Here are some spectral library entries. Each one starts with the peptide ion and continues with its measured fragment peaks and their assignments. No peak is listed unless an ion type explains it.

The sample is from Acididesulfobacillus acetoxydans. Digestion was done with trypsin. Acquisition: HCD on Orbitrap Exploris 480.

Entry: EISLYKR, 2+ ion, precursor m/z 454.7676
102.056, 0.18 a1
136.076, 0.08 immonium Y
175.120, 0.53 y1
215.140, 0.68 a2
243.136, 0.07 b2
303.215, 0.13 y2
312.155, 0.08 b3-H2O
333.701, 0.19 y5++
445.761, 0.29 prec-H2O++
466.280, 0.36 y3
579.366, 0.16 y4
666.396, 1.00 y5
ID confidence: confident, 99%